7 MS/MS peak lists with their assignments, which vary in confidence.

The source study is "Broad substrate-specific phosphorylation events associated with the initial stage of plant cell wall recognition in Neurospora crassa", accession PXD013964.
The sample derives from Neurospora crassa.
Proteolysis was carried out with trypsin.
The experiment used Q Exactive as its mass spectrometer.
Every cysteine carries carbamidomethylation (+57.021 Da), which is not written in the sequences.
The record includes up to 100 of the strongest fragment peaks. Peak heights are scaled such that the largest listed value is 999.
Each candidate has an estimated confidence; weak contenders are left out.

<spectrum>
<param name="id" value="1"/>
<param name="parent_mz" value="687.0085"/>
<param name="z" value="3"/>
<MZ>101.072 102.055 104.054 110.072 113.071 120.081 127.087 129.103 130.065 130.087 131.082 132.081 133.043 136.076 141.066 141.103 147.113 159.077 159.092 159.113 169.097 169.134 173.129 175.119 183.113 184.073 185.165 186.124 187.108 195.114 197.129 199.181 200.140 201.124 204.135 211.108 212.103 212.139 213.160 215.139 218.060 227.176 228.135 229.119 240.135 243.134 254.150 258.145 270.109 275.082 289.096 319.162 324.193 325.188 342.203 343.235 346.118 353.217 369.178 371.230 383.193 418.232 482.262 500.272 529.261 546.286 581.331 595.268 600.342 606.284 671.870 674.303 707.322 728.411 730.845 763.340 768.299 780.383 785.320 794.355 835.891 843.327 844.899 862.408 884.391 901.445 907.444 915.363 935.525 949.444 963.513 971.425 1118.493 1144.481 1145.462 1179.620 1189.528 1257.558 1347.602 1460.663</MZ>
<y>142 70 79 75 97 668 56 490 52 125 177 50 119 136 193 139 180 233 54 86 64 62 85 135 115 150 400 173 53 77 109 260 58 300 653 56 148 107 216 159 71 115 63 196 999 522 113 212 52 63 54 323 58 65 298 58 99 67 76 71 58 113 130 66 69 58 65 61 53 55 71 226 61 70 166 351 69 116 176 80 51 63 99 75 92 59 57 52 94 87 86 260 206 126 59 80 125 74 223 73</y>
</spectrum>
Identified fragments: no assignments
Candidates: no reliable match

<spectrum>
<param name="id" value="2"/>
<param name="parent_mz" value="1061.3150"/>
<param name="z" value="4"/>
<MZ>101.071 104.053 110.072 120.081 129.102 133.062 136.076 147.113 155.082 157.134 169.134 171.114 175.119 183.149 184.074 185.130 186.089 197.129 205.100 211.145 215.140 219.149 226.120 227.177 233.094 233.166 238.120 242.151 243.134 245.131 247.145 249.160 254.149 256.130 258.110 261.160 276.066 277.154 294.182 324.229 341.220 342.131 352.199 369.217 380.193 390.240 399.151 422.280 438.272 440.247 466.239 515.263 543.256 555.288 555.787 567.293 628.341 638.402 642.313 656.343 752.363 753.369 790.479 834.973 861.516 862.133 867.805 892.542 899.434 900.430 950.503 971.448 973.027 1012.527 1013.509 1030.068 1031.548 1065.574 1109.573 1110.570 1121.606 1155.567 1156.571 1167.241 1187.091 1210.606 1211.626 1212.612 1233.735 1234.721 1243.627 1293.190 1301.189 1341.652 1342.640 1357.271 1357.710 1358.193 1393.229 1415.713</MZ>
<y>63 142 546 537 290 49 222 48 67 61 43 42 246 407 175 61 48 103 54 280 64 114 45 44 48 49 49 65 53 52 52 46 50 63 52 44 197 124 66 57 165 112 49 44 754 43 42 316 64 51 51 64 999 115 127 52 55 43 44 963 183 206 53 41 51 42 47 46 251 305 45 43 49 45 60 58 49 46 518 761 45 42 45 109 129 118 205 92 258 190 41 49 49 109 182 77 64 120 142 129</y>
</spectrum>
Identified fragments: no assignments
Candidates: unassigned

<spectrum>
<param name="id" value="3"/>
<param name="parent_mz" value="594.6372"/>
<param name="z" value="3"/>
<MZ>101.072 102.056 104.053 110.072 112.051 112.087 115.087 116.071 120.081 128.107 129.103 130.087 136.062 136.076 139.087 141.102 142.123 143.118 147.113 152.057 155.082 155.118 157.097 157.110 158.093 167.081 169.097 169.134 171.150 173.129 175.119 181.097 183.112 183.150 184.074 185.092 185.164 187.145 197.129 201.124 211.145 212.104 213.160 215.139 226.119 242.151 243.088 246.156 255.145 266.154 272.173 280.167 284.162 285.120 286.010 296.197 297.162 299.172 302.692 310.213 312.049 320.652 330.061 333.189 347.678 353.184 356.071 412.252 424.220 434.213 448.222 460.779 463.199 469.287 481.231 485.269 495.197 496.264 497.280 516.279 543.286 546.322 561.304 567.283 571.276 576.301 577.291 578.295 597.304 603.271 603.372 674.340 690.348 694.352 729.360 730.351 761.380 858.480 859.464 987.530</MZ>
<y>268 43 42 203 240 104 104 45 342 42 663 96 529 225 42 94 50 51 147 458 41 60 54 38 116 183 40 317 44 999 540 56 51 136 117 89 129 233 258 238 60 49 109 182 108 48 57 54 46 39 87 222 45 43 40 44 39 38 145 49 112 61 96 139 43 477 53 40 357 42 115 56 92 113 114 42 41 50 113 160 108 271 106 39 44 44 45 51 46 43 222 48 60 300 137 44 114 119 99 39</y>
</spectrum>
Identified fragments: no assignments
Candidates: no reliable match

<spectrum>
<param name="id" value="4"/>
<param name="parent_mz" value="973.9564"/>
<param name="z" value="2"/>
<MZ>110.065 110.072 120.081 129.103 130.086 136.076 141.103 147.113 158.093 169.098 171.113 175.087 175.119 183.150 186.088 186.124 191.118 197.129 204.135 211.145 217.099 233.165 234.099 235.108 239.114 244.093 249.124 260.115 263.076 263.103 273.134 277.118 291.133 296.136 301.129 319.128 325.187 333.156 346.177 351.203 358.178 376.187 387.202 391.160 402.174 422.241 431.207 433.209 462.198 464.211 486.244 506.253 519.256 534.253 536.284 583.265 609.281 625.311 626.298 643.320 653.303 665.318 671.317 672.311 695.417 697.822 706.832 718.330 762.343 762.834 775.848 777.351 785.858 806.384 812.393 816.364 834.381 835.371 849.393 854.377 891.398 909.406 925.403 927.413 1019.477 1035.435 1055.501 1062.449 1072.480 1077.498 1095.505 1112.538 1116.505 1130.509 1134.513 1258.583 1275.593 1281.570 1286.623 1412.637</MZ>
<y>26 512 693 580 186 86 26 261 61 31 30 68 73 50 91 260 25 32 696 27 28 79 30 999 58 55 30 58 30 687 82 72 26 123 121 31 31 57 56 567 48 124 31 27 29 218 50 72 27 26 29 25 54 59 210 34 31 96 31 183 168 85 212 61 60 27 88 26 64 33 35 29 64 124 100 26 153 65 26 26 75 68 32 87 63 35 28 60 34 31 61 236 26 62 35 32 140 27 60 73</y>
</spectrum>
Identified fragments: 110.07 H immonium, 120.08 F immonium, 129.10 y1-H2O, 130.09 y1-NH3, 136.08 Y immonium, 147.11 y1, 158.09 internal-NA-CO, 171.11 internal-LG, 186.09 internal-NA, 186.12 y2-H2O, 204.14 y2, 235.11 a2, 239.11 internal-TH, 244.09 internal-EN, 249.12 internal-FE-CO, 263.10 b2, 273.13 internal-HY-CO, 277.12 internal-FE, 296.14 internal-GTH, 301.13 internal-HY, 333.16 internal-NAF, 351.20 y3, 358.18 b3-H2O, 376.19 b3, 391.16 internal-FEN, 402.17 internal-THY, 422.24 y4, 433.21 b4, 462.20 internal-FENA, 464.21 y8²⁺, 486.24 internal-HYGK, 519.26 y5-NH3, 534.25 b5, 536.28 y5, 643.32 a6, 653.30 b6-H2O, 665.32 y6, 671.32 b6, 697.82 y12-H2O²⁺, 706.83 y12²⁺, 762.83 b13²⁺, 777.35 y14-NH3²⁺, 785.86 y14²⁺, 806.38 a7, 812.39 y7, 816.36 b7-H2O, 834.38 b7, 891.40 b8, 909.41 y8-H2O, 927.41 y8, 1019.48 b9, 1055.50 y9, 1095.51 y10-NH3, 1112.54 y10, 1116.51 b10-H2O, 1134.51 b10, 1258.58 y11-NH3, 1275.59 y11, 1281.57 b11, 1412.64 y12
Candidates:
1. DFLGTHYGKDFENAFGK selected as M+1, probability 0.99
Taxon: Neurospora crassa; Order not shown by the fragments: D1-F2

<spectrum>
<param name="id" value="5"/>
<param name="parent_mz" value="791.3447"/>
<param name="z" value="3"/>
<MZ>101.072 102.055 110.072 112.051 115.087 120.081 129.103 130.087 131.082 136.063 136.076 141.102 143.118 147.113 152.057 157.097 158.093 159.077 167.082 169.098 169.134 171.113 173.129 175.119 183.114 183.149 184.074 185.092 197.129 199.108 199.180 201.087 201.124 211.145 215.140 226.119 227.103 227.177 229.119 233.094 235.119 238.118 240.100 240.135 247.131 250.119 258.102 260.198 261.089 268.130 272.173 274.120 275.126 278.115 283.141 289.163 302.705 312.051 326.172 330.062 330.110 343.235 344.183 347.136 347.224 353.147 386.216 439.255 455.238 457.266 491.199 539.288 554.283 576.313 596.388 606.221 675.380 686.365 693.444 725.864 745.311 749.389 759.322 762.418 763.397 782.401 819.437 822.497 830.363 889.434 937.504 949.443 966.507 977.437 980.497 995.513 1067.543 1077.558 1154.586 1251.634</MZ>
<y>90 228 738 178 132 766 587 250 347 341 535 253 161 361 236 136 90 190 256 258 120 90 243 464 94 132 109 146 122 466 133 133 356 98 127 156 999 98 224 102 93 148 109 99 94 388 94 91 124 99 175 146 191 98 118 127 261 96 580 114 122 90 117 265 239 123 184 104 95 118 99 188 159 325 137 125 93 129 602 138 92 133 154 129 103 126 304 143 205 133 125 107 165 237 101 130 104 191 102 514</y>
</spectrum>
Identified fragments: 110.07 H immonium, 120.08 F immonium, 136.08 Y immonium, 158.09 y1-NH3, 175.12 y1, 250.12 a2, 261.09 b2-NH3, 278.12 b2, 289.16 y3, 347.14 b3-H3PO4, 491.20 internal-TDHH, 576.31 y6, 675.38 y7, 762.42 y8, 819.44 y9, 966.51 y10, 1067.54 y11, 1154.59 y12, 1251.63 y13
Candidates:
1. NYS(+79.97)NATDHHPSTFGSVSTVGGR selected as M+1, probability 0.60
2. NYSNAT(+79.97)DHHPSTFGSVSTVGGR selected as M+1, probability 0.35
Localization is not certain.
Taxon: Neurospora crassa

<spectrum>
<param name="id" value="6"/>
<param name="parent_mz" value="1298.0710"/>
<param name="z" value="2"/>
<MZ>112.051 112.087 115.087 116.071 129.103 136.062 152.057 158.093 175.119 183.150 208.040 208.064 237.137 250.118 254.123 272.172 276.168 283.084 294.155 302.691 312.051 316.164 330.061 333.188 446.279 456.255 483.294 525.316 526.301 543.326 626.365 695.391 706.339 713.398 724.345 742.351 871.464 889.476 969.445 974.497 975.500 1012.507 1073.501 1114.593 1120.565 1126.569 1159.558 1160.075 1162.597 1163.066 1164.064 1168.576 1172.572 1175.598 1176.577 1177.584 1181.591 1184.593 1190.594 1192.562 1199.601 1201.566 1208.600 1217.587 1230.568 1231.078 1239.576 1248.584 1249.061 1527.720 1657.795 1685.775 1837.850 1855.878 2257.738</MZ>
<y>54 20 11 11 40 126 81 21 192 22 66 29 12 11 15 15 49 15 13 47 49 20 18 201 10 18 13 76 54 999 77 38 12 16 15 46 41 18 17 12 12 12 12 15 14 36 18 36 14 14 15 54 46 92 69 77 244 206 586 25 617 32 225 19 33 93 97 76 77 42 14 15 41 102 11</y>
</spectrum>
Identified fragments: 112.09 R-NH3 immonium, 158.09 y1-NH3, 175.12 y1, 276.17 y2, 316.16 y3-NH3, 333.19 y3, 446.28 y4, 525.32 y5-H2O, 526.30 y5-NH3, 543.33 y5, 626.37 y6-H3PO4, 706.34 y6-H2O, 713.40 y7-H3PO4, 724.35 y6, 742.35 b7, 871.46 y9-H3PO4, 969.45 y9, 1073.50 b10, 1114.59 y12-H3PO4, 1201.57 b11, 1248.58 precursor-H3PO4²⁺, 1527.72 b15-H3PO4, 1685.78 b17-H3PO4
Candidates:
1. ENTSGPRPYAQT(+79.97)GVSGTST(+79.97)PIGTR selected as M+1, probability 0.85
2. ENTSGPRPYAQTGVS(+79.97)GTST(+79.97)PIGTR selected as M+1, probability 0.10
Localization is not certain.
Taxon: Neurospora crassa; Order not shown by the fragments: E1-R7, P8-A10, T12-S15, G16-S18

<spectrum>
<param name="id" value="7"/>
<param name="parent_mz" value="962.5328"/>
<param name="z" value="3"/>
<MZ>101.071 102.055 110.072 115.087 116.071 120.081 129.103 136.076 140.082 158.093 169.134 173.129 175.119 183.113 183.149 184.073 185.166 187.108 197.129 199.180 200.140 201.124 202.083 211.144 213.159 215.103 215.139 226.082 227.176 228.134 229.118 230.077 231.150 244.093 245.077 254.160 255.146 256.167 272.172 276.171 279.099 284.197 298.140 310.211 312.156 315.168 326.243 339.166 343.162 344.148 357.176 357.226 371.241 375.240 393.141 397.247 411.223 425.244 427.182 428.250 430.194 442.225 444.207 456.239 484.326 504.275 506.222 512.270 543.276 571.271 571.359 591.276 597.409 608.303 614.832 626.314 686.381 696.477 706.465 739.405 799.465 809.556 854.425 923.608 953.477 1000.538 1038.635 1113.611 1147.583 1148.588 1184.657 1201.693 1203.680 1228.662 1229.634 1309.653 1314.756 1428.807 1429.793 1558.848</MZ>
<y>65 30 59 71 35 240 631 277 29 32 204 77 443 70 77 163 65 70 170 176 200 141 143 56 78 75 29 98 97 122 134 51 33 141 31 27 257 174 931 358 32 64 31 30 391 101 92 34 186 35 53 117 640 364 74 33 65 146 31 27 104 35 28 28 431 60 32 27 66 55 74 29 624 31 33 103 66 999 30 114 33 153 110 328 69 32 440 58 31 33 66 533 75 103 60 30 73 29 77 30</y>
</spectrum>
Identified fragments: 102.06 E immonium, 120.08 F immonium, 136.08 Y immonium, 158.09 y1-NH3, 169.13 internal-VP-CO, 173.13 internal-LS-CO, 175.12 y1, 183.11 internal-LS-H2O, 184.07 internal-SN-H2O, 185.17 internal-IV-CO, 187.11 internal-VD-CO, 197.13 internal-VP, 199.18 internal-LL-CO, 201.12 internal-LS, 202.08 internal-SN, 213.16 internal-IV, 215.10 internal-VD, 227.18 internal-LL, 228.13 b4-NH3²⁺, 229.12 internal-DL, 230.08 internal-DN, 245.08 internal-EN(+0.98), 254.16 y2-H2O, 255.15 y2-NH3, 272.17 y2, 276.17 b2, 279.10 internal-YD, 310.21 internal-LVP, 312.16 internal-PVD, 315.17 internal-LSN, 326.24 internal-IVL, 343.16 internal-NID, 344.15 internal-DVE, 357.23 b3-H2O, 371.24 y3, 375.24 b3, 393.14 internal-YDN, 411.22 internal-VPVD, 428.25 internal-LSNI, 430.19 internal-DLSN, 484.33 y4, 506.22 internal-LYDN, 512.27 internal-PVDLS, 571.36 b5, 597.41 y5, 614.83 b11²⁺, 626.31 internal-PVDLSN, 686.38 b6, 696.48 y6, 799.47 b7, 809.56 y7, 923.61 y8, 1000.54 b9, 1038.64 y9, 1113.61 b10, 1184.66 y10-NH3, 1201.69 y10, 1228.66 b11, 1314.76 y11, 1429.79 y12, 1558.85 y13
Candidates:
1. FKVPVDLSNIDVEN(+0.98)LYDNIVLLVPR, probability 0.55
2. FKVPVDLSNIDVENLYDNIVLLVPR selected as M+1, probability 0.35
The extra dalton could be deamidation or an isotope peak.
Taxon: Neurospora crassa